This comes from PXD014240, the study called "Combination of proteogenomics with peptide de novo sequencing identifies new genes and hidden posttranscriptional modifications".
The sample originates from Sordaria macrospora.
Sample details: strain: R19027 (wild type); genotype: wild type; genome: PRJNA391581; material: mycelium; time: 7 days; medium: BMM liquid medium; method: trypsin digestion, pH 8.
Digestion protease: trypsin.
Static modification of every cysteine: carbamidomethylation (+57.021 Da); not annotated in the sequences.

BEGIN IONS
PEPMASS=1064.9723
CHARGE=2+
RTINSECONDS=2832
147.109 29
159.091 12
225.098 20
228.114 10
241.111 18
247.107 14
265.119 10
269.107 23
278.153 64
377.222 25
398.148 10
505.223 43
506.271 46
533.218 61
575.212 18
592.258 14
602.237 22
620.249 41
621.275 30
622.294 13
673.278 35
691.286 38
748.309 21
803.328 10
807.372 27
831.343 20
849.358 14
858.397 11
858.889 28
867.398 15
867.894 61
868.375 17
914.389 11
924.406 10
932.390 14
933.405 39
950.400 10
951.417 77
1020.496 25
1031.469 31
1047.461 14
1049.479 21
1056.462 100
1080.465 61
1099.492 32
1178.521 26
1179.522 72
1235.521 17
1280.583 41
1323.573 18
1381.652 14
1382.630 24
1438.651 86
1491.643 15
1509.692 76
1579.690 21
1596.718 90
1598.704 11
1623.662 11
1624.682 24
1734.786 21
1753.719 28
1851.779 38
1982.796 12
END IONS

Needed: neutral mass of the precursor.
The expression (m/z − 1.00728) × 2 evaluates to 2127.930 Da.

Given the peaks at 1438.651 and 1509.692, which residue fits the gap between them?
Here the gap is 71.041, a match for alanine (A) with its residue mass of 71.037.

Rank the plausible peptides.
YTMHSAGTTVEGSWDEVMK
Match probability: 0.99

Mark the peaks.
imm W (159.091), int HS (225.098), int MH-CO (241.111), b2-H2O (247.107), b2 (265.119), int MH (269.107), y2 (278.153), y3 (377.222), a4 (505.223), y4 (506.271), b4 (533.218), a5 (592.258), b5-H2O (602.237), b5 (620.249), b6-H2O (673.278), b6 (691.286), b7 (748.309), b15-H2O 2+ (803.328), y6 (807.372), b8-H2O (831.343), b8 (849.358), y16-H2O 2+ (858.397), y16-NH3 2+ (858.889), y16 2+ (867.398), y17-NH3 2+ (924.406), b9-H2O (932.390), y8-H2O (933.405), b9 (950.400), y8 (951.417), b10-H2O (1031.469), b10 (1049.479), precursor-NH3 2+ (1056.462), y9 (1080.465), b11 (1178.521), y10 (1179.522), b12 (1235.521), y11 (1280.583), y13 (1438.651), y14 (1509.692), y15-NH3 (1579.690), y15 (1596.718), b15 (1623.662), b17 (1851.779)

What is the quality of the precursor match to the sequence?
Calc. m/z 1064.9693, error +2.8 ppm.

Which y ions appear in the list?
y2, y3, y4, y6, y8, y9, y10, y11, y13, y14, y15 and y16.